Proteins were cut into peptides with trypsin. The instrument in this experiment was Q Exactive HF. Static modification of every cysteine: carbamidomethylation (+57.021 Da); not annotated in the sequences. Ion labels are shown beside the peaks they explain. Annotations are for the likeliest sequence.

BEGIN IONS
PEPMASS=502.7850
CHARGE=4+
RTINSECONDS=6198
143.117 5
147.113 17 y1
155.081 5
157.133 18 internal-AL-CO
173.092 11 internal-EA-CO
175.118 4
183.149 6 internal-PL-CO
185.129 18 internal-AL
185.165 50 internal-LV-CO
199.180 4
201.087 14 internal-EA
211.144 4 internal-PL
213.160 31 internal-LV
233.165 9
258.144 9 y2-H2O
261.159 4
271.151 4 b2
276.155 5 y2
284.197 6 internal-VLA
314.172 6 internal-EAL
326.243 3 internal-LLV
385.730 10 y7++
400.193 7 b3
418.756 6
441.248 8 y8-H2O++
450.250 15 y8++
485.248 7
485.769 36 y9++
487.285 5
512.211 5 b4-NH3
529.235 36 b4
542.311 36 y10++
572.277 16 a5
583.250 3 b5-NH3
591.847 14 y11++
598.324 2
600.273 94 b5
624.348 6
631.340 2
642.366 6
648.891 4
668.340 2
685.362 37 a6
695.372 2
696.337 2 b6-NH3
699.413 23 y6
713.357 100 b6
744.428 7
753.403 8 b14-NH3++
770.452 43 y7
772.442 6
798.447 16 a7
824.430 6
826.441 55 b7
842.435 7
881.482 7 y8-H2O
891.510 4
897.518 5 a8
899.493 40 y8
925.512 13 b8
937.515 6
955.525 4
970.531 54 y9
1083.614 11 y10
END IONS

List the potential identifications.
NREEALLVLAEAGRPLEK, firm, 99%

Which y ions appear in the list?
y1, y2, y6, y7, y8, y9, y10 and y11.